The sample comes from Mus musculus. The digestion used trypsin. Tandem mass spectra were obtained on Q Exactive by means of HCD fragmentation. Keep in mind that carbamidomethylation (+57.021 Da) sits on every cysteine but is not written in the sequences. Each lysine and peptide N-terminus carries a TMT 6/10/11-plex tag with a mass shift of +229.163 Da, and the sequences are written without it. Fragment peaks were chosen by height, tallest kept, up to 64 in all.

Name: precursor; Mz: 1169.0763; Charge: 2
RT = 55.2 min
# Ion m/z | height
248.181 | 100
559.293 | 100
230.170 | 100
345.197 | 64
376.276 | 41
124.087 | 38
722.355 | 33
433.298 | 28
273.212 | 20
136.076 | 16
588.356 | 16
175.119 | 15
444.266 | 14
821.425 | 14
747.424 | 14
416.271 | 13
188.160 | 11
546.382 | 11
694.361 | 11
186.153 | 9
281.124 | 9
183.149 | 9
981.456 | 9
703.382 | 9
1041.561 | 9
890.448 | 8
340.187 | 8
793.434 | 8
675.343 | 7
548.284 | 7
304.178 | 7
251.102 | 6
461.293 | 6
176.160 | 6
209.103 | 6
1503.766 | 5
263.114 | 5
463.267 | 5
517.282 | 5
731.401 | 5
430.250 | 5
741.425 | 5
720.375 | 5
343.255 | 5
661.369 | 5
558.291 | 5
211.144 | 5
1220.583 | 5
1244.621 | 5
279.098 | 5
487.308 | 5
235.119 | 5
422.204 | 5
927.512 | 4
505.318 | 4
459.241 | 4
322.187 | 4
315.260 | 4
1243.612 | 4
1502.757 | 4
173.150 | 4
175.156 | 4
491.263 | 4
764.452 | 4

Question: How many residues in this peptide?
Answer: Peptide length = 15 residues.

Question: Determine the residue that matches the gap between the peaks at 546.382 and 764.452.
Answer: The observed gap, 218.070, agrees with the residue mass of tryptophan (W) with dioxidation, 218.069.

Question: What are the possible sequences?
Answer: DVDYVCISDNYW(diox)LGK (0.90)

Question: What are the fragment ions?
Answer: 559.293 -> b3 | 230.170 -> cleaved tag | 345.197 -> b1 | 376.276 -> y1 | 722.355 -> b4 | 433.298 -> y2 | 136.076 -> immonium Y | 444.266 -> b2 | 821.425 -> b5 | 747.424 -> y4-NH3 | 416.271 -> a2 | 546.382 -> y3 | 694.361 -> a4 | 981.456 -> b6 | 1041.561 -> y6 | 793.434 -> a5 | 251.102 -> int DY-CO | 1244.621 -> y8 13C | 279.098 -> int DY | 927.512 -> y5 | 1243.612 -> y8 | 764.452 -> y4

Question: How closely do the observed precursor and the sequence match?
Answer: The error is -0.9 ppm relative to the theoretical m/z of 1169.0773.

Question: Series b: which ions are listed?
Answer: b1, b2, b3, b4, b5 and b6.